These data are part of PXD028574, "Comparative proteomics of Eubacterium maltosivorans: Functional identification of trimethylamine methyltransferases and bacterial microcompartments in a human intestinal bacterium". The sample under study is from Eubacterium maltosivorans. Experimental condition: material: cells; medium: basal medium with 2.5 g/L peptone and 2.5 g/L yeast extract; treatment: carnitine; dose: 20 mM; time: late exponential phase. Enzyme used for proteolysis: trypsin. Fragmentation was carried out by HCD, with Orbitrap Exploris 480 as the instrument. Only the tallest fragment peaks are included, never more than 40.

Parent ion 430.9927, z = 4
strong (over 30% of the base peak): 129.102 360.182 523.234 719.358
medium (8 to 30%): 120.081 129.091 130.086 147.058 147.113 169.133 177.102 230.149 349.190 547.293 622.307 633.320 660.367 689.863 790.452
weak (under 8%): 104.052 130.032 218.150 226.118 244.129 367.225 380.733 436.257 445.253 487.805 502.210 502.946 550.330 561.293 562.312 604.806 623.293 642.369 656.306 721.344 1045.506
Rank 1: LTKLGFDKVPVC(+71.04)MAK, 90%
Theoretical neutral mass: 1719.9416 Da | Precursor mass error: +0.1 ppm | Bond coverage: 10 of 14 | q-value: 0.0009 | Organism: Eubacterium maltosivorans | Precursor neutral mass: 1719.942 Da
Interpreted peaks:
129.102  y1-H2O
719.358  y6
523.234  y4
360.182  y6(2+)
689.863  y12(2+)
230.149  internal-TK
120.081  immonium F
130.086  y1-NH3
147.113  y1
622.307  y5
349.190  y3
633.320  y11(2+)
604.806  y10(2+)
218.150  y2
244.129  internal-DK
550.330  b10(2+)
367.225  b10(3+)
502.946  y13(3+)
104.052  immonium M